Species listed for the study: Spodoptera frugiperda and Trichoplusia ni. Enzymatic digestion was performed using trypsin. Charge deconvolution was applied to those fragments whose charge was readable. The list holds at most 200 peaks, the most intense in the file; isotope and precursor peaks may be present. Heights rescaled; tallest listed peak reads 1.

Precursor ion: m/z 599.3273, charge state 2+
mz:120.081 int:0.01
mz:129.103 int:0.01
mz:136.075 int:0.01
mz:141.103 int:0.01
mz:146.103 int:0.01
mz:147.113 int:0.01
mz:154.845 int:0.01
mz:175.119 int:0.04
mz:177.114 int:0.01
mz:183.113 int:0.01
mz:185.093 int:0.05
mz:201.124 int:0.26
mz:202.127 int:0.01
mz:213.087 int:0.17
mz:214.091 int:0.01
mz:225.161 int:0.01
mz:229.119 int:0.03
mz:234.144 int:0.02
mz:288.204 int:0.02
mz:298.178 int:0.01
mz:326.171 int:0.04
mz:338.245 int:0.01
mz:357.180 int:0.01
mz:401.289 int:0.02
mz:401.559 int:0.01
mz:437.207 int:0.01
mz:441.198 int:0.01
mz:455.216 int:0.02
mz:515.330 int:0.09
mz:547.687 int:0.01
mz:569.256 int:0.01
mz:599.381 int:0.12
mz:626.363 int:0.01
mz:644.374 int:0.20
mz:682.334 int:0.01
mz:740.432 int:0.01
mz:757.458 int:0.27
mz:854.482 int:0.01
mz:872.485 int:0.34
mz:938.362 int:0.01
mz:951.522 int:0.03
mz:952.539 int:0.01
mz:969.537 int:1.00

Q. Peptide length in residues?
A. 10 residues in total.

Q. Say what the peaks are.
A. y1 +R 175.119, y2 +L 288.204, y3 +L 401.289, y4 +N 515.330, y5 +E 644.374, y6 +I 757.458, y7 +D 872.485, y8 +P 969.537, b2 +DL 229.119, b3 +P 326.171, b4 +D 441.198, y5-H2O 626.363, y6-NH3 740.432, y7-H2O 854.482, y8-H2O 951.522, a2 201.124, a3 298.178, PD-CO internal 185.093, PD internal 213.087, IEN internal 357.180, PDIE internal 455.216, PDIEN internal 569.256, a2 iso1 202.127, PD internal iso1 214.091

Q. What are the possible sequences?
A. DLPDIENLLR 0.99

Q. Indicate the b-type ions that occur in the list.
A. b2, b3 and b4.

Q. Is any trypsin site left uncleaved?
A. No missed cleavages.

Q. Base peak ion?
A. At m/z 969.537: y8, corresponding to the last 8 residues (PDIENLLR), charge 1+.